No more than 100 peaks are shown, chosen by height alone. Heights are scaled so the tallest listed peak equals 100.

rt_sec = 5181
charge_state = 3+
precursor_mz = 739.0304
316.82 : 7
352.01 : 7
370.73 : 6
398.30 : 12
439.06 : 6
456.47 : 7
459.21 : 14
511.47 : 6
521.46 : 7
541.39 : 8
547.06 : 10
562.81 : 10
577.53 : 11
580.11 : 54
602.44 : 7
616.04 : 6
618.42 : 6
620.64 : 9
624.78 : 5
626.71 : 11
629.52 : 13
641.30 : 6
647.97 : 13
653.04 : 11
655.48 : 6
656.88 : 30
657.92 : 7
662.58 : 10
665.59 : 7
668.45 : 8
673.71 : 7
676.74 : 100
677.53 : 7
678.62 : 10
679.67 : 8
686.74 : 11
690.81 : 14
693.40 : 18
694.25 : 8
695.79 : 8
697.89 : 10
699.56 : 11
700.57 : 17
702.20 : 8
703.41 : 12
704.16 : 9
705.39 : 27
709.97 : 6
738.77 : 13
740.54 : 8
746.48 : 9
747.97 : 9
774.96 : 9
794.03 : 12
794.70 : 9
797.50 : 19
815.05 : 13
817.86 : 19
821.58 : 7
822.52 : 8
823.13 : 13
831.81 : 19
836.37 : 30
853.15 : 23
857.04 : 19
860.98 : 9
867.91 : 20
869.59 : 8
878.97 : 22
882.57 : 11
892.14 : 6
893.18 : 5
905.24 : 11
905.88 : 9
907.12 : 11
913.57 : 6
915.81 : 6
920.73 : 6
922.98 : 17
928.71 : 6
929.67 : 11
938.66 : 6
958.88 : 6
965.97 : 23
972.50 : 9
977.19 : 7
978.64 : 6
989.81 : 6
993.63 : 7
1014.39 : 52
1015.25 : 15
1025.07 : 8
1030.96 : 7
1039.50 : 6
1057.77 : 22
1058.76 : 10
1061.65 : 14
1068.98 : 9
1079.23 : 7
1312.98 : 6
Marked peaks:
mz,ion
459.21,y4
629.52,y6
700.57,y7
1061.65,y10
580.11,y11 2+
965.97,y17 2+
1014.39,y18 2+
676.74,y18 3+
928.71,b8
794.03,b14 2+
822.52,b15 2+
878.97,b16 2+
929.67,y9-NH3
521.46,b5-H2O
668.45,b6-H2O
1057.77,b9 or y19 2+
Likeliest peptide: TSPPRFLEEPDDMAGLSPQK [99%]
Molecular formula: C96H151N25O33S | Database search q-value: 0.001 | Residues the ladder does not order: T1-S2, P4-E8, D11-M13, S17-K20

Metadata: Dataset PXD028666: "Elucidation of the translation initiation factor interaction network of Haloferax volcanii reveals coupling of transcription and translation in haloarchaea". The sample material stems from Haloferax volcanii. The sample: material: cytoplasmic extract, nickel affinity eluate; extract: His6-tag co-affinity isolation, tryptic digest. Proteins were proteolysed with trypsin. The mass spectrometer used was LTQ Orbitrap Velos, with CID as the fragmentation method. Low-resolution MS/MS; allow 0.5 m/z on fragment masses.